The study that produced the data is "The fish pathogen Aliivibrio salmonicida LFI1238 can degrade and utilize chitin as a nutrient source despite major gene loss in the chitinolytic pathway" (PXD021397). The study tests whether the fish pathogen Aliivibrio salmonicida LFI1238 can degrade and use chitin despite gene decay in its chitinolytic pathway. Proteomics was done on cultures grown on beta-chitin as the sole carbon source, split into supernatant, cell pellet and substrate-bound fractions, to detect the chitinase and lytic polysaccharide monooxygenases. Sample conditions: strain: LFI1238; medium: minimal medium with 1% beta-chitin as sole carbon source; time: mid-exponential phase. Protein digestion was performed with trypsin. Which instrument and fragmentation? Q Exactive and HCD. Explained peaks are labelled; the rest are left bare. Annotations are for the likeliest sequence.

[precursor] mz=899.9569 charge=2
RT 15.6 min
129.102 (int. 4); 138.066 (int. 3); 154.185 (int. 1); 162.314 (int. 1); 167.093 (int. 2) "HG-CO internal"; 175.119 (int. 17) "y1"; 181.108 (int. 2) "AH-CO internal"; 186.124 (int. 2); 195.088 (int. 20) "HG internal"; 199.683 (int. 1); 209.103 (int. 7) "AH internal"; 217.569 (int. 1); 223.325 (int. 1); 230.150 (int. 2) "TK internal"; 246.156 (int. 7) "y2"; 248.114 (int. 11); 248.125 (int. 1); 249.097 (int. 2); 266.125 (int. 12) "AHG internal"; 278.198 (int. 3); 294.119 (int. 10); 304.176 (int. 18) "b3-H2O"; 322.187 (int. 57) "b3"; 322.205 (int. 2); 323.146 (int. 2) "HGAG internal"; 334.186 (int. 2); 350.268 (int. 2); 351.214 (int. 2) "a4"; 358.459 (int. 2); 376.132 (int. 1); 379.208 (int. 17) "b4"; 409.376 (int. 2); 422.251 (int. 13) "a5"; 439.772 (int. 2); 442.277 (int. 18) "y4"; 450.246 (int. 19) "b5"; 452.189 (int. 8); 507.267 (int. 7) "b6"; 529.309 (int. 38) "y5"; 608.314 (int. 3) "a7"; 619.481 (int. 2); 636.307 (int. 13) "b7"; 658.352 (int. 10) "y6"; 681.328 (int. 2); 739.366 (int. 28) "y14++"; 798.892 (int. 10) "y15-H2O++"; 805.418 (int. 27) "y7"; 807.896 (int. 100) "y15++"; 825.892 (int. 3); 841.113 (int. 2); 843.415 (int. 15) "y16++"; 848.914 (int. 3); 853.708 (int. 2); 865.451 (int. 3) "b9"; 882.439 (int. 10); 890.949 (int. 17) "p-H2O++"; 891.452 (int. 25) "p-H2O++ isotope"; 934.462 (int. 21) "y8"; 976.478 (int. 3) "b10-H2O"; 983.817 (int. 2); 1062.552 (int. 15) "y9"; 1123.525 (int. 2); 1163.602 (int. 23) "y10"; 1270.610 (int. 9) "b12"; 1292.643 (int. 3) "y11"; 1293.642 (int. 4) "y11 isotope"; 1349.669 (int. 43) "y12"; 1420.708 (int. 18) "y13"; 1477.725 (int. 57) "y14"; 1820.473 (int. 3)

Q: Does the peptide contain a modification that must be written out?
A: No.

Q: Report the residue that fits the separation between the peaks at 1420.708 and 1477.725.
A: Here the gap is 57.017, a match for glycine (G) with its residue mass of 57.021.

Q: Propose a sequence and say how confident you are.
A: LAHGAGETKEFESPVAR (prob. 99%)